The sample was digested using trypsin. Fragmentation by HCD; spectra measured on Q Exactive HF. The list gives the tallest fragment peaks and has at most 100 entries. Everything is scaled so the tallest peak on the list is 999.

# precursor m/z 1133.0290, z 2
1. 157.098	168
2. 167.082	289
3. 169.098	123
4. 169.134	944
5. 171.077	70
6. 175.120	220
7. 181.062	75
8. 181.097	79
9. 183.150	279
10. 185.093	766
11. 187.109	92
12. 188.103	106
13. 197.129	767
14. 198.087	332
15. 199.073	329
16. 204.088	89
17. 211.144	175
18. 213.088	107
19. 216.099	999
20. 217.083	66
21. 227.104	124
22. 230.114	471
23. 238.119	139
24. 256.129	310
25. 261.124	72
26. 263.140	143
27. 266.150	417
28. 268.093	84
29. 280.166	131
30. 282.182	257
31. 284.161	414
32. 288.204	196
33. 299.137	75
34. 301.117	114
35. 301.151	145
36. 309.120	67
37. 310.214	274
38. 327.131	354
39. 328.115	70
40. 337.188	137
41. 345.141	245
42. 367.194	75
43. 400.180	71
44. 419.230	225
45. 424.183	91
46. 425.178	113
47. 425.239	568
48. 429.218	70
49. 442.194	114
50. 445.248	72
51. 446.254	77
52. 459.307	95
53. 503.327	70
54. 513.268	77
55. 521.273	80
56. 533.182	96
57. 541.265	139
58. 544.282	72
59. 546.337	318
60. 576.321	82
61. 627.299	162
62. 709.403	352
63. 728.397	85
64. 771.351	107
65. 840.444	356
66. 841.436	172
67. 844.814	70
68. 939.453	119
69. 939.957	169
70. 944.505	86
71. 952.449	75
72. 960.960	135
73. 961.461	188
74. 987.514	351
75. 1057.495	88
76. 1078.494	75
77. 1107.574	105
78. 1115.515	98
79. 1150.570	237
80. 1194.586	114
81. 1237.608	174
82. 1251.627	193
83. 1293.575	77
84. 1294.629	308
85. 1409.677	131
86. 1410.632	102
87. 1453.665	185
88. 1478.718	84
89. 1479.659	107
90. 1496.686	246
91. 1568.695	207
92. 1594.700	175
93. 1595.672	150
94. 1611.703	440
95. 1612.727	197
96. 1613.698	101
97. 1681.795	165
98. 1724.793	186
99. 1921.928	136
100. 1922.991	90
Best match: NTEPVLDSDGSYFMYSK[Carbamyl]LR 0.90
Mods: carbamylation on K17
Theoretical neutral mass: 2264.0419 Da
Explained intensity: 41%
Cleavages seen: 16 of 18
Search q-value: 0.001
Neutral mass: 2264.043 Da
Peak labels: 175.120 y1, 288.204 y2, 459.307 y3, 546.337 y4, 709.403 y5, 840.444 y6, 987.514 y7, 1150.570 y8, 1237.608 y9, 1294.629 y10, 1496.686 y12, 1611.703 y13, 1724.793 y14, 960.960 y16^2+, 216.099 b2, 345.141 b3, 442.194 b4, 541.265 b5, 1479.659 y12-17, 1594.700 y13-17, 952.449 y16-17^2+, 198.087 b2-18, 199.073 b2-17, 327.131 b3-18, 328.115 b3-17, 424.183 b4-18, 188.103 a2, 513.268 a5, 310.214 internal PVL, 425.239 internal PVLD, 627.299 internal PVLDSD, 961.461 y16^2+ isotope